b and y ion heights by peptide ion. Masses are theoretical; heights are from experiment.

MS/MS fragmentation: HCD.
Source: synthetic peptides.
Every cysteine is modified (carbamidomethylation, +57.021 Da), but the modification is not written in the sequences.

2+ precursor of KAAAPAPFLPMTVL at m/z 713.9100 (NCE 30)
132.102 2 y1
231.170 13 y2
271.176 2 b3
332.218 4 y3
342.214 12 b4
434.258 5 b9 2+
439.266 3 b5
482.784 14 b10 2+
510.303 13 b6
548.305 3 b11 2+
560.311 23 y5
598.828 11 b12 2+
648.363 2 b13 2+
673.395 2 y6
754.425 12 b8
867.509 100 b9
917.516 2 y8
1085.606 1 y10
1095.602 11 b11
1196.650 11 b12

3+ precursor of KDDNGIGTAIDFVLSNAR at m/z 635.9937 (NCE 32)
175.119 8 y1
246.156 4 y2
280.661 3 y5 2+
322.156 1 b6 2+
350.667 1 b7 2+
360.199 13 y3
401.190 4 b8 2+
436.709 4 b9 2+
447.231 64 y4
473.199 3 b4
493.251 1 b10 2+
530.221 4 b5
550.765 5 b11 2+
560.315 100 y5
624.299 3 b12 2+
643.305 10 b6
659.383 39 y6
700.326 4 b7
801.374 10 b8
806.452 25 y7
872.411 27 b9
921.479 37 y8
985.495 5 b10
1034.563 4 y9
1100.522 30 b11
1247.590 11 b12
1346.659 3 b13

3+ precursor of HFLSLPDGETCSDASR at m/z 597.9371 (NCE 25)
175.119 5 y1
262.151 7 y2
285.135 17 b2
333.188 13 y3
348.142 18 y6 2+
348.197 3 b6 2+
398.219 11 b3
398.666 39 y7 2+
405.711 4 b7 2+
434.222 8 b8 2+
448.215 18 y4
485.251 13 b4
491.698 1 y9 2+
498.743 11 b9 2+
535.247 65 y5
549.267 15 b10 2+
597.738 61 y11 2+
598.335 100 b5
695.278 69 y6
796.325 56 y7
810.414 16 b7
867.436 14 b8
925.368 4 y8
982.389 7 y9
996.479 23 b9
1097.416 6 y10
1097.526 4 b10
1194.469 2 y11

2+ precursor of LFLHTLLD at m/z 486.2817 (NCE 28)
134.045 47 y1
247.129 35 y2
261.160 14 b2
306.679 4 b5 2+
363.221 10 b6 2+
461.261 3 y4
511.303 9 b4
598.320 8 y5
612.350 41 b5
711.404 27 y6
725.434 100 b6
838.519 17 b7
858.472 15 y7

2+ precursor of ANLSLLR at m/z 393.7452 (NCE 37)
175.119 76 y1
186.087 60 b2
288.203 26 y2
299.171 2 b3
401.287 50 y3
488.319 100 y4
601.403 50 y5
715.446 7 y6